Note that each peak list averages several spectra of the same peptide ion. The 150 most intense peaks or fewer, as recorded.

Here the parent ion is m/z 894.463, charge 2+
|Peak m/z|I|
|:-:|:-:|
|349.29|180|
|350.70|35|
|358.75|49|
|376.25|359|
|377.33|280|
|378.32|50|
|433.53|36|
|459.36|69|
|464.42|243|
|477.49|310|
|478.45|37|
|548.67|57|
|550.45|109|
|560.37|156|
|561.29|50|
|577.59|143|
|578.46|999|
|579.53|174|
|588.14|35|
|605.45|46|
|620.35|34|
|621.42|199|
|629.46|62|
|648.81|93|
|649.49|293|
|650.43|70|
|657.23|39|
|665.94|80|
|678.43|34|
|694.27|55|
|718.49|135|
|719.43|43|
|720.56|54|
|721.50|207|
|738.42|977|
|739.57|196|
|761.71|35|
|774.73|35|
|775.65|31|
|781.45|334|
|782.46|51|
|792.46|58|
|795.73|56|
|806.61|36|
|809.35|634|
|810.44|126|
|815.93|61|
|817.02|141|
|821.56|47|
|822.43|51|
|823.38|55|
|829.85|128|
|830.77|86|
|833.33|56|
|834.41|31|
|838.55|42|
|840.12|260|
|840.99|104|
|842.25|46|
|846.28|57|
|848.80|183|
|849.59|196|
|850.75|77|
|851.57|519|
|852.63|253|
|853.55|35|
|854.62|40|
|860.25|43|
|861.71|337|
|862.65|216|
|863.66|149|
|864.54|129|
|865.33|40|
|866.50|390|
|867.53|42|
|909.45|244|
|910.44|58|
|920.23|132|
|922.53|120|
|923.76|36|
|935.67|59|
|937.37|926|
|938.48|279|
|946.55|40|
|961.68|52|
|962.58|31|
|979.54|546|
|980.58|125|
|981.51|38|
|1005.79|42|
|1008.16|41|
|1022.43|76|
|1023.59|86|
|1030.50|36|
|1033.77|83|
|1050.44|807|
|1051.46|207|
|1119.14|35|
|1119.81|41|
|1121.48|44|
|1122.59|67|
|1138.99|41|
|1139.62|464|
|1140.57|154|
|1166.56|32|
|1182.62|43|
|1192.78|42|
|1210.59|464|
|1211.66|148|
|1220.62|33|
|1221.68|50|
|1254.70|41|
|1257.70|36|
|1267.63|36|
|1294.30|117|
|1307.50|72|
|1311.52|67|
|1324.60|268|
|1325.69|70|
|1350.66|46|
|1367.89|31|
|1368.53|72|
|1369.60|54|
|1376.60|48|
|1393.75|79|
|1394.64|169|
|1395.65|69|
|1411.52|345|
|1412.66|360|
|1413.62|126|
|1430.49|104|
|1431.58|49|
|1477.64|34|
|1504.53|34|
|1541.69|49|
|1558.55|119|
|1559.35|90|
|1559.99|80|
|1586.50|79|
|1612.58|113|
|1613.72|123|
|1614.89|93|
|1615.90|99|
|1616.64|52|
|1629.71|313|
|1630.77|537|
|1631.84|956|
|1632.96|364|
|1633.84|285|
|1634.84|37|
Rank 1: [TMT6plex]-FSNAC[Carbamidomethyl]GAIC[Carbamidomethyl]TTK[TMT6plex]
Reliability: 99%
PTMs: a TMT 6/10/11-plex tag on the N-terminus, carbamidomethylation on C5, carbamidomethylation on C9 and a TMT 6/10/11-plex tag on K12; Chemical formula: C70[13C]8H128N18[15N]2O23S2; Monoisotopic mass: 1786.9112 Da; Matched intensity: 55%; Bond coverage: 10 of 11
Peaks accounted for: 349.29 a1+ | 376.25 y1+ | 459.36 y2-H2O+ | 464.42 b2+ | 477.49 y2+ | 478.45 y2+ isotope | 550.45 a3+ | 560.37 b3-H2O+ or y3-H2O+ | 578.46 y3+ or b3+ | 621.42 a4+ | 649.49 b4+ | 650.43 b4+ isotope | 738.42 y4+ | 739.57 y4+ isotope | 781.45 a5+ | 792.46 b5-NH3+ | 809.35 b5+ | 810.44 b5+ isotope | 851.57 y5+ | 852.63 y5+ isotope | 866.50 b6+ | 867.53 b6+ isotope | 922.53 y6+ | 937.37 b7+ | 938.48 b7+ isotope | 979.54 y7+ | 980.58 y7+ isotope | 1050.44 b8+ | 1051.46 b8+ isotope | 1122.59 y8-NH3+ | 1139.62 y8+ | 1140.57 y8+ isotope | 1210.59 y9+ | 1211.66 y9+ isotope | 1311.52 b10+ | 1324.60 y10+ | 1325.69 y10+ isotope | 1393.75 y11-H2O+ | 1394.64 b11-H2O+ or y11-NH3+ | 1411.52 y11+ | 1412.66 b11+ | 1413.62 b11+ isotope

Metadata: The sample originates from Zea mays. Fragmentation type: CID. Fragments were measured at unit resolution, so match them within 0.5 m/z.